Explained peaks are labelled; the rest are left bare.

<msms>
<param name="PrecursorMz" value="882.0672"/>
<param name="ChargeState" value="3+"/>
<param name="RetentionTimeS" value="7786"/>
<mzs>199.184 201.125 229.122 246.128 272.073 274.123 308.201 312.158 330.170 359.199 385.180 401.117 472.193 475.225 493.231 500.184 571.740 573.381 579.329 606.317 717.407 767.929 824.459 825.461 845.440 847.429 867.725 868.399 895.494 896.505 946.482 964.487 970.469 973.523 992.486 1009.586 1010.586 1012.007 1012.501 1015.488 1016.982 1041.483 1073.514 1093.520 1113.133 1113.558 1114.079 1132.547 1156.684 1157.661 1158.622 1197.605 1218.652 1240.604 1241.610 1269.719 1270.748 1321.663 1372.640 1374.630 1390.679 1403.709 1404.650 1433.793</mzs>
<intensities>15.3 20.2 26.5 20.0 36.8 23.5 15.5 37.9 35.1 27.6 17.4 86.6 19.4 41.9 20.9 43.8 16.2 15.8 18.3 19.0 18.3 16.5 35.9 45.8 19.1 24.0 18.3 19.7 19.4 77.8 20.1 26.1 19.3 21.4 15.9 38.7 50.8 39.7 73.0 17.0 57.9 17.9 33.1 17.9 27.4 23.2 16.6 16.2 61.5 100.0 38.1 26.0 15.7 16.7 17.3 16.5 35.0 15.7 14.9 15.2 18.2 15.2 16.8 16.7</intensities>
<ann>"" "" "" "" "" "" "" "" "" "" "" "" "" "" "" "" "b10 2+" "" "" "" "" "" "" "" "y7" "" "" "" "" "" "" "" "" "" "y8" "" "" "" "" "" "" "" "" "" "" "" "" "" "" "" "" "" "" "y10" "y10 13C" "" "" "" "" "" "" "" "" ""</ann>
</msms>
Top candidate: PSQMEHAMETMMFTFHKFAGDK[+43.0058] [long shot] or PSQMEHAMETMMFTFHK[+43.0058]FAGDK [long shot]
Positional isomers that this scan does not fully resolve.
Neutral mass: 2643.180 Da

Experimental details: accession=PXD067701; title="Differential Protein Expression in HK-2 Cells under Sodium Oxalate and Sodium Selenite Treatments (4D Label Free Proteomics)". The sample is from Homo sapiens. Sample details: strain: HK-2; material: cells. Proteolysis was carried out with trypsin. Note that the data were acquired on Q Exactive with HCD fragmentation.